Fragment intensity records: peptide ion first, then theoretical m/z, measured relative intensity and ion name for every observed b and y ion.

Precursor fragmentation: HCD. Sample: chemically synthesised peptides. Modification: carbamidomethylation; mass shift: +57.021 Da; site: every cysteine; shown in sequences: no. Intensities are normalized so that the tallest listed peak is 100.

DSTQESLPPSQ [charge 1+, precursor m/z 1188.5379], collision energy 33
```text
147.0764 (1) [y1+]
234.1084 (3) [y2+]
331.1612 (11) [y3+]
428.2140 (100) [y4+]
541.2980 (1) [y5+]
561.2151 (1) [b5+]
```

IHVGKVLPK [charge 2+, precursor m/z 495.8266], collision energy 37
```text
147.1128 (24) [y1+]
244.1656 (91) [y2+]
251.1503 (100) [b2+]
317.7054 (2) [b6++]
350.2187 (26) [b3+]
357.2496 (18) [y3+]
407.2401 (2) [b4+]
439.2845 (49) [y8++]
456.3181 (4) [y4+]
535.3351 (6) [b5+]
584.4130 (2) [y5+]
634.4035 (30) [b6+]
641.4344 (32) [y6+]
740.5029 (40) [y7+]
747.4875 (10) [b7+]
877.5618 (3) [y8+]
```

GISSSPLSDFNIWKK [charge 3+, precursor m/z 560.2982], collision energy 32
```text
147.1128 (9) [y1+]
171.1128 (23) [b2+]
258.1448 (4) [b3+]
275.2078 (10) [y2+]
418.2449 (2) [y6++]
461.2871 (16) [y3+]
519.2744 (5) [y8++]
574.3712 (4) [y4+]
575.8164 (5) [y9++]
624.3428 (100) [y10++]
667.8588 (33) [y11++]
688.4141 (5) [y5+]
711.3748 (9) [y12++]
754.8908 (44) [y13++]
835.4825 (11) [y6+]
950.5094 (11) [y7+]
1037.5415 (39) [y8+]
1150.6255 (11) [y9+]
1247.6783 (16) [y10+]
1334.7103 (3) [y11+]
```

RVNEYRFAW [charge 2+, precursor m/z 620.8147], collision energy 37
```text
205.0972 (67) [y1+]
256.1768 (9) [b2+]
276.1343 (31) [y2+]
370.2197 (18) [b3+]
409.7170 (89) [b6++]
483.2512 (18) [b7++]
499.2623 (100) [b4+]
518.7698 (15) [b8++]
579.3038 (7) [y4+]
662.3256 (41) [b5+]
742.3671 (63) [y5+]
871.4097 (13) [y6+]
985.4526 (65) [y7+]
1084.5210 (39) [y8+]
```

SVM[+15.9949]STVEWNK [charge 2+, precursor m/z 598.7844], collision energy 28
```text
147.1128 (20) [y1+]
187.1077 (46) [b2+]
261.1557 (19) [y2+]
334.1431 (29) [b3+]
447.2350 (25) [y3+]
505.7342 (38) [y8++]
555.2684 (7) [y9++]
576.2776 (31) [y4+]
675.3461 (31) [y5+]
750.3339 (3) [b7+]
776.3937 (35) [y6+]
863.4258 (100) [y7+]
1010.4612 (92) [y8+]
```

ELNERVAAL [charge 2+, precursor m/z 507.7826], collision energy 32
```text
132.1019 (56) [y1+]
203.1390 (36) [y2+]
243.1339 (12) [b2+]
529.3456 (15) [y5+]
642.3206 (11) [b5+]
658.3882 (21) [y6+]
741.3890 (8) [b6+]
772.4312 (100) [y7+]
812.4261 (20) [b7+]
883.4632 (24) [b8+]
885.5153 (3) [y8+]
```

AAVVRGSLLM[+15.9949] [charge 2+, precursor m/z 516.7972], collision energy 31
```text
143.0815 (7) [b2+]
166.0532 (100) [y1+]
242.1499 (8) [b3+]
279.1373 (24) [y2+]
497.3195 (6) [b5+]
641.3729 (11) [b7+]
692.3760 (9) [y6+]
754.4570 (58) [b8+]
791.4444 (21) [y7+]
867.5411 (76) [b9+]
890.5128 (20) [y8+]
```

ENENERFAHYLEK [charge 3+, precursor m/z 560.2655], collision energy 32
```text
147.1128 (100) [y1+]
244.0928 (16) [b2+]
276.1554 (47) [y2+]
345.1845 (39) [y5++]
373.1354 (5) [b3+]
389.2395 (39) [y3+]
532.2878 (19) [y8++]
552.3028 (70) [y4+]
564.2469 (33) [b9++]
596.8091 (19) [y9++]
645.7785 (28) [b10++]
653.8306 (46) [y10++]
689.3617 (26) [y5+]
702.3206 (16) [b11++]
718.3519 (74) [y11++]
760.3988 (12) [y6+]
766.8419 (23) [b12++]
775.3734 (77) [y12++]
907.4672 (12) [y7+]
990.4276 (14) [b8+]
```